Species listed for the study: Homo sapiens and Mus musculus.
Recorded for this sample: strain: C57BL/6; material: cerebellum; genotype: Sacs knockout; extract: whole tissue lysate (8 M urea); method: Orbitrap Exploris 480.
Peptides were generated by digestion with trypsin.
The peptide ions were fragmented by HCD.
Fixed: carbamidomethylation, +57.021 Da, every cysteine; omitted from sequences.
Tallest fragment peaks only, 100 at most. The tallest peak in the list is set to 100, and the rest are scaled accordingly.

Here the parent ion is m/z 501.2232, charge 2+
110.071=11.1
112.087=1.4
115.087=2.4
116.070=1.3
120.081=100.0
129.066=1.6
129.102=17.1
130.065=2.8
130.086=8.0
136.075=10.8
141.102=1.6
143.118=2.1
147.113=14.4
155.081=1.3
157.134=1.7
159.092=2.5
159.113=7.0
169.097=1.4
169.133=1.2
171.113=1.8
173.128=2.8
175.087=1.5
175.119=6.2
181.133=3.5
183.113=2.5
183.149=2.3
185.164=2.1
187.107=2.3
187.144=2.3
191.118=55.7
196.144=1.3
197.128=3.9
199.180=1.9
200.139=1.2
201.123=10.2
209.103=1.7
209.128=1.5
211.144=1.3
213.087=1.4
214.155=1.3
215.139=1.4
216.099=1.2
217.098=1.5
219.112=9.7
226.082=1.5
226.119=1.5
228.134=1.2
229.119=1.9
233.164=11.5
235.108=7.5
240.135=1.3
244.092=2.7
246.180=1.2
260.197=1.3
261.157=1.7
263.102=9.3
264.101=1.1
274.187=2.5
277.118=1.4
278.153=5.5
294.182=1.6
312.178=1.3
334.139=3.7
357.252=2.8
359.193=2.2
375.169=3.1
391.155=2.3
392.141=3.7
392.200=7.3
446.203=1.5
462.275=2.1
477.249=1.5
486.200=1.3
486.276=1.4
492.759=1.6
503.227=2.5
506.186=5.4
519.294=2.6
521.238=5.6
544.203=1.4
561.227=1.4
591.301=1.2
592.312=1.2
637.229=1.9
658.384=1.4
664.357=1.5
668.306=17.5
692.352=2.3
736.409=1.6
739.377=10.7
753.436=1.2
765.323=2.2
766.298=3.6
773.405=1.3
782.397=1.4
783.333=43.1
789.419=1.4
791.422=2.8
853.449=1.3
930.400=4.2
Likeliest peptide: AFDFENMK
Probability correct: 0.99
Modified residues: none
Formula: C45H64N10O14S
Matched intensity: 61%
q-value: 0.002
Precursor neutral mass: 1000.432 Da
Cleavage: one end was not made by the enzyme
Stretches of unproven order: E5-N6
Ions assigned:
120.081 → imm(F)
129.102 → y_1-H2O
130.086 → y_1-NH3
147.113 → y_1
191.118 → a_2
216.099 → int(EN-CO)
219.112 → b_2
226.082 → int(EN-H2O)
235.108 → int(FD-CO)
244.092 → int(EN)
263.102 → int(FD)
277.118 → int(FE)
278.153 → y_2
334.139 → b_3
375.169 → y_3-NH3
503.227 → y_4-H2O
506.186 → int(DFEN)
521.238 → y_4
668.306 → y_5
765.323 → y_6-H2O
783.333 → y_6
930.400 → y_7